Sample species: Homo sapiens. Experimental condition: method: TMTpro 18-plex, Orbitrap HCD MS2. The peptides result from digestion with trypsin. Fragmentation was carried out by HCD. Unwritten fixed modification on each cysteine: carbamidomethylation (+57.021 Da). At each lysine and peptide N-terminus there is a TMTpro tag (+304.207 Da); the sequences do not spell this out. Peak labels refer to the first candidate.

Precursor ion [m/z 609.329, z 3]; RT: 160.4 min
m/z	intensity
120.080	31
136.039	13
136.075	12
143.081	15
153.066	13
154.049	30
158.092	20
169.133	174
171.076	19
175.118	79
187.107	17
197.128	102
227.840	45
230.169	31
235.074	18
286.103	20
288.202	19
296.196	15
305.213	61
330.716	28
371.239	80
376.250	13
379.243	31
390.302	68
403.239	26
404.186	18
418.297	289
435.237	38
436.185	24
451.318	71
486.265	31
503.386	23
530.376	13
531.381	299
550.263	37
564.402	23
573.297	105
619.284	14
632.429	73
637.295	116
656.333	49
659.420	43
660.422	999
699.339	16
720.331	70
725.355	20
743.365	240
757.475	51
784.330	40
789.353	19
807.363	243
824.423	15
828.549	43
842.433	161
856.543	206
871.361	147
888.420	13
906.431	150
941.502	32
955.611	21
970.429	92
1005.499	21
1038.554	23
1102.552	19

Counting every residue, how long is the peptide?
13 residues in total.

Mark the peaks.
660.42: b3; 531.38: b2; 418.30: b1; 807.36: y7-CH4SO; 856.54: b5; 169.13: int PV-CO; 906.43: y8-CH4SO; 871.36: y7; 637.30: y5; 573.30: y5-CH4SO; 197.13: int PV; 970.43: y8; 371.24: y3-CH4SO; 175.12: y1; 632.43: a3; 720.33: y6-CH4SO; 390.30: a1; 305.21: cleaved tag; 757.48: b4; 828.55: a5; 784.33: y6; 435.24: y3; 550.26: y4; 486.27: y4-CH4SO; 436.19: y7++; 503.39: a2; 1005.50: y9-CH4SO; 955.61: b6; 158.09: y1-NH3; 288.20: y2; 1102.55: y10-CH4SO; 404.19: y7-CH4SO++; 235.07: int SM[+15.9949]; 187.11: int VS; 296.20: int PVV; 619.28: y5-H2O

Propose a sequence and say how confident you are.
LLEPVVSM[+15.9949]SDM[+15.9949]LR
Chance of being right: 99%

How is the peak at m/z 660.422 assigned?
The peak at m/z 660.422 belongs to b3, i.e. the first 3 residues (LLE), charge 1+.